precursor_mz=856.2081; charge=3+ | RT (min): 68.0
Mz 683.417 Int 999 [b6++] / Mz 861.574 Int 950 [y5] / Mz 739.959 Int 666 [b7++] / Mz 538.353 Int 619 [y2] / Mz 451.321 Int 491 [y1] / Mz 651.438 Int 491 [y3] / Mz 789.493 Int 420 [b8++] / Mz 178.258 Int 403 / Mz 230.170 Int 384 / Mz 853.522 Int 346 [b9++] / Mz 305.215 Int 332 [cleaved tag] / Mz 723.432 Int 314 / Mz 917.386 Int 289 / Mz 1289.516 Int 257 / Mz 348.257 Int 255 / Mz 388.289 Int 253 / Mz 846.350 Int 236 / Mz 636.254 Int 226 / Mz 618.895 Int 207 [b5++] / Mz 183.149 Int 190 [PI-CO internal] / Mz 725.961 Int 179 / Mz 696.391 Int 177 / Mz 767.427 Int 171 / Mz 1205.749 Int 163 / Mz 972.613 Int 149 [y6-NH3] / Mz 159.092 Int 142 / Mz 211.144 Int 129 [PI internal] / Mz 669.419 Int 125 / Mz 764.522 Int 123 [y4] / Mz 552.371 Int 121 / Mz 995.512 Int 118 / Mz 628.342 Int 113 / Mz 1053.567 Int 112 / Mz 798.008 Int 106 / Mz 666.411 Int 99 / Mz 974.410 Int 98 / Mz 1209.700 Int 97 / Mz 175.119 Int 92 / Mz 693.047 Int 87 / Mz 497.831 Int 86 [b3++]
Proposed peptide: [TMTpro]-KK[TMTpro]ELEEIVQPIISK[TMTpro] - moderate; else K[TMTpro]K[TMTpro]ELEEIVQPIISK[TMTpro] - very low
Taxon: Mus musculus
Neutral mass: 2565.602 Da

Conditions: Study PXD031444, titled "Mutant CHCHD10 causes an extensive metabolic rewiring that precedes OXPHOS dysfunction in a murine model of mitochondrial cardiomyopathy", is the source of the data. The sample was taken from Mus musculus. The peptides result from digestion with trypsin. Instrument: Orbitrap Fusion Lumos (fragmentation by HCD).